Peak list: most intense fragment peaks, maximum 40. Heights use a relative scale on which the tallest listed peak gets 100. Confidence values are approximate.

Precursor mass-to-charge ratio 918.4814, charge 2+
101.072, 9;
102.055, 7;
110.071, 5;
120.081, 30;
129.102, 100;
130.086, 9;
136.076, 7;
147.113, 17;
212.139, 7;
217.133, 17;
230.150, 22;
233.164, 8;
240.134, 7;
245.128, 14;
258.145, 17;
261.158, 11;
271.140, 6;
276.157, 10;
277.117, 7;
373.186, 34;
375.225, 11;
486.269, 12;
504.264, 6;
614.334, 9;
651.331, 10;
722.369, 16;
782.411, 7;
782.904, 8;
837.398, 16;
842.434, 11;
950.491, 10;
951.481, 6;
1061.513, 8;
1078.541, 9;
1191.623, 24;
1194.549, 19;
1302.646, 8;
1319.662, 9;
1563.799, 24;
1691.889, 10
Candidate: (carb)-TKPFQLQLDAFEVEK (confidence 0.80)
Observed mass: 1834.948 Da
Annotated peaks: 101.072 Imm-Q, 102.055 Imm-E, 120.081 Imm-F, 129.102 y1-H2O, 130.086 y1-NH3, 147.113 y1, 217.133 internal-PF-CO, 245.128 internal-PF, 258.145 y2-H2O, 276.157 y2, 277.117 internal-FE, 373.186 internal-PFQ, 375.225 y3, 486.269 internal-PFQL, 504.264 y4, 651.331 y5, 722.369 y6, 782.411 y13++, 837.398 y7, 950.491 y8, 1061.513 y9-NH3, 1078.541 y9, 1191.623 y10, 1302.646 y11-NH3, 1319.662 y11, 1563.799 y13, 1691.889 y14

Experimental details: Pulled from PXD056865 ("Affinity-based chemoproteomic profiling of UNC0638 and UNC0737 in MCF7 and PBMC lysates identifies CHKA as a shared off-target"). organism=Homo sapiens. Digestion of the proteins employed trypsin. Spectra were acquired on Q Exactive. Charge deconvolution was applied to those fragments whose charge was readable.